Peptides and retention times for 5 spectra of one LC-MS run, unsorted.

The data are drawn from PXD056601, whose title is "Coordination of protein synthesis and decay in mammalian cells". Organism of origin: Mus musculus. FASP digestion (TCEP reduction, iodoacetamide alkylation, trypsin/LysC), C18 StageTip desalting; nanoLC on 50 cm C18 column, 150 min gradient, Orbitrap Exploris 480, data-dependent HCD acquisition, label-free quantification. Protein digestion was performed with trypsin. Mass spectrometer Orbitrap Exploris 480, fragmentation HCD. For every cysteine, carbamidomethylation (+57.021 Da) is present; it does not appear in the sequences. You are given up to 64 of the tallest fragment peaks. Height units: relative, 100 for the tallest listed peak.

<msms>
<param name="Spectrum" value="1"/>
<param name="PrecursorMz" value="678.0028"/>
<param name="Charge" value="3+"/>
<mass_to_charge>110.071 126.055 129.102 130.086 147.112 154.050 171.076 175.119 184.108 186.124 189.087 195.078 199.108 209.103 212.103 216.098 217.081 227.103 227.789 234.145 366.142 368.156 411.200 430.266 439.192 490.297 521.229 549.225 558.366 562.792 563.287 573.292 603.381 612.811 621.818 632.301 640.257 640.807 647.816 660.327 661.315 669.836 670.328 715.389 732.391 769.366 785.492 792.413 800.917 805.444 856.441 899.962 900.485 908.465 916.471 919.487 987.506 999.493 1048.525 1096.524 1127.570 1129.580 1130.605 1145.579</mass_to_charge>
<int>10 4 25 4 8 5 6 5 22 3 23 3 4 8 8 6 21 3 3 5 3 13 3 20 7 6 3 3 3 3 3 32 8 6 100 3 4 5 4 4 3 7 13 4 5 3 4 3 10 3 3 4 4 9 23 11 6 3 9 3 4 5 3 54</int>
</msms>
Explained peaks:
129.102 → y1-18
189.087 → a2
217.081 → b2
430.266 → y4
800.917 → y15(2+)
908.465 → y17(2+)
147.112 → y1
1129.580 → y10
234.145 → y2
130.086 → y1-17
715.389 → y13(2+)
785.492 → y7
792.413 → y15-17(2+)
558.366 → y5
856.441 → y16-17(2+)
Matches:
1. SESQGNATKNDDLNKPVSK | 99%
Apparently also in the isolation window: NPPENSDIGTGKK/2 at m/z 678.84, with b2 212.103, y5 490.297, y6 603.381, y8 805.444, y9 919.487, y10 1048.525, y11 1145.579
Elution time: 38.6 minutes

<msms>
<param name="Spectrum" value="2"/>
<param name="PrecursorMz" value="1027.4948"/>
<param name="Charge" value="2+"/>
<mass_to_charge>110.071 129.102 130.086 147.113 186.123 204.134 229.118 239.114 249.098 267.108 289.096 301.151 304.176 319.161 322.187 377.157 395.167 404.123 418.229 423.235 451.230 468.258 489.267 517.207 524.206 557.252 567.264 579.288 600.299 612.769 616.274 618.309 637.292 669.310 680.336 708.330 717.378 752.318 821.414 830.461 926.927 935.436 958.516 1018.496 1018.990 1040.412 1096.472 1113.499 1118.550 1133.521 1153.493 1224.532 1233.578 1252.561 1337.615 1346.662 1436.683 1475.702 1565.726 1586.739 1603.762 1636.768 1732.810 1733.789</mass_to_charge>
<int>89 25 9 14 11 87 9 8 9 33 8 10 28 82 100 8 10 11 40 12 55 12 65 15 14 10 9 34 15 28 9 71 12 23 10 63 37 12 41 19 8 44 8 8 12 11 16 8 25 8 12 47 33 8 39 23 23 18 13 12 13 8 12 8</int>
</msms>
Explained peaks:
322.187 → b3
110.071 → immonium H
204.134 → y2
319.161 → y3
618.309 → y6
489.267 → y5
708.330 → b6
451.230 → b4
1224.532 → b10
935.436 → y16(2+)
821.414 → b7
418.229 → y4
1337.615 → b11
717.378 → y7
579.288 → b5
1233.578 → y11
267.108 → internal HE
304.176 → b3-18
612.769 → b10(2+)
1118.550 → y10
129.102 → y1-18
669.310 → b11(2+)
1346.662 → y12
1436.683 → b12
830.461 → y8
1475.702 → y13
1096.472 → b9
600.299 → y6-18
517.207 → internal IDCQ
147.113 → y1
524.206 → internal HEQE
1603.762 → y14
1565.726 → b13
1732.810 → y15
1018.990 → prec-17(2+)
423.235 → a4
1586.739 → y14-17
186.123 → y2-18
404.123 → internal DCQ
395.167 → internal HEQ
680.336 → a6
301.151 → y3-18
130.086 → y1-17
229.118 → internal ID
249.098 → internal HE-18
1636.768 → b14
239.114 → internal HE-28
1018.496 → prec-18(2+)
289.096 → internal CQ
926.927 → y16-17(2+)
377.157 → internal HEQ-18
958.516 → y9
Matches:
1. ALHEQEIDCQLVEAVDGK | 99%
Elution time: 93.4 minutes

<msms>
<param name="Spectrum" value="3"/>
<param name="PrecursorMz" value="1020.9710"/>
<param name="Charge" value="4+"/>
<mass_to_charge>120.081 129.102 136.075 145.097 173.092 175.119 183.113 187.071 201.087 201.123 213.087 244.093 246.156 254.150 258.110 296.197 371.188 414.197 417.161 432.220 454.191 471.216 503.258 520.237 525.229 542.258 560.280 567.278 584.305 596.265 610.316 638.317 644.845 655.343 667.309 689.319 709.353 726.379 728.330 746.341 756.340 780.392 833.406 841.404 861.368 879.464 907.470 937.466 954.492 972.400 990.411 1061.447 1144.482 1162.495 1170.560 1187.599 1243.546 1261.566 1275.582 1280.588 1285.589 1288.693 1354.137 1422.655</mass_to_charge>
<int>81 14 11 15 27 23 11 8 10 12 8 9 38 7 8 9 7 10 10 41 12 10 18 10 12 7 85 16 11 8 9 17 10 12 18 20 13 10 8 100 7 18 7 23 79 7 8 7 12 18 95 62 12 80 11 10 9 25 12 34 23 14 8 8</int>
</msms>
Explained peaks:
746.341 → y8
990.411 → y10
560.280 → y6
120.081 → immonium F
1162.495 → y12
861.368 → y9
1061.447 → y11
432.220 → y4
246.156 → y2
1280.588 → b24(2+)
173.092 → internal TA
1261.566 → y13
1285.589 → b13
175.119 → y1
841.404 → b9
689.319 → y7
972.400 → y10-18
503.258 → y5
638.317 → b7-17
567.278 → b6-17
145.097 → internal TA-28
709.353 → b8-17
454.191 → b5-17
655.343 → b7
1144.482 → y12-18
954.492 → b10
201.123 → internal VT
1170.560 → b12
584.305 → b6
183.113 → internal VT-18
414.197 → b4
726.379 → b8
520.237 → internal KEFD
201.087 → internal EA
417.161 → internal TAED
471.216 → b5
244.093 → internal NE
1243.546 → y13-18
213.087 → internal DP
258.110 → internal AAD
728.330 → y8-18
187.071 → internal EG
937.466 → b10-17
Matches:
1. IGNEGLAADLTDDPDTEEALKEFDFLVTAEDGEGAGEAR | 99%
Elution time: 130.8 minutes

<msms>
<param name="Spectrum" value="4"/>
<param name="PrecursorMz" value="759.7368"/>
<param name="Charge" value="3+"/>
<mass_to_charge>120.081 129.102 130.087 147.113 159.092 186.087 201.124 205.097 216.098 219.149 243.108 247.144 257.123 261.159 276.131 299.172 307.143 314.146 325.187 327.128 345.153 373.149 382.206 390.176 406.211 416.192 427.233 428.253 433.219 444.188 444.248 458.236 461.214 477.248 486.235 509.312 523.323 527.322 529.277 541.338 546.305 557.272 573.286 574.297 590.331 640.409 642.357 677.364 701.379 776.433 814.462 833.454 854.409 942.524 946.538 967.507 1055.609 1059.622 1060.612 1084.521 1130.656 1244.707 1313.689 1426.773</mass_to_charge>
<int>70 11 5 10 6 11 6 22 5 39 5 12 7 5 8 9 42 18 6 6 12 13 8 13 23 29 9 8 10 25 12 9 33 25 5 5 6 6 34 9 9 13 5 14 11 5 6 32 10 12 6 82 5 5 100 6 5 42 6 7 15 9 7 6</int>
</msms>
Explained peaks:
120.081 → immonium F
219.149 → a2
444.248 → y4
247.144 → b2
129.102 → y1-18
147.113 → y1
701.379 → y6
1313.689 → y11
1426.773 → y12
814.462 → y7
942.524 → y8
573.286 → y5
1055.609 → y9
130.087 → y1-17
Matches:
1. FVETNLFLEEIQIKEPAEK | 99%
Apparently also in the isolation window: FGANAILGVSLAVCK/2 at m/z 760.42, with b2 205.097, b3 276.131, y2 307.143, b4 390.176, y3 406.211, b5 461.214, y4 477.248, b6 574.297, y5 590.331, y6 677.364, y7 776.433, y8 833.454, y9 946.538, y10 1059.622, y11 1130.656, y12 1244.707
Elution time: 118.4 minutes

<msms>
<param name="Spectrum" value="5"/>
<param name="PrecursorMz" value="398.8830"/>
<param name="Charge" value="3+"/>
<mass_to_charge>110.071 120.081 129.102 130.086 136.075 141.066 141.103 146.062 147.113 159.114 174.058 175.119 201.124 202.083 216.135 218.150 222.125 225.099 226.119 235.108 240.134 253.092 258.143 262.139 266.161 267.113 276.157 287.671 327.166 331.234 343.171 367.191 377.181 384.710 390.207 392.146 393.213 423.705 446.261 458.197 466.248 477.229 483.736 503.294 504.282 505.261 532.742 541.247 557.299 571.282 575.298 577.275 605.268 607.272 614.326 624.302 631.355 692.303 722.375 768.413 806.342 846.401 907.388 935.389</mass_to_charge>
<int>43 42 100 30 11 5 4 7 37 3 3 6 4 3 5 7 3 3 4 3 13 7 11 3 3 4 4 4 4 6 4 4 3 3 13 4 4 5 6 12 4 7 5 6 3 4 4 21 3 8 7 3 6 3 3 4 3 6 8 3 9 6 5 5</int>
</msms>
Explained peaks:
129.102 → y1-18
120.081 → immonium F
147.113 → y1
130.086 → y1-17
240.134 → b2-18
258.143 → b2
722.375 → y6
218.150 → y2
575.298 → y5
846.401 → b7-18
331.234 → y3
446.261 → y4
423.705 → b7-18(2+)
327.166 → b3-18
392.146 → internal FED
201.124 → y2-17
393.213 → prec-17(3+)
557.299 → y5-18
Matches:
1. EKSKFEDLAK | 99%
Elution time: 46.7 minutes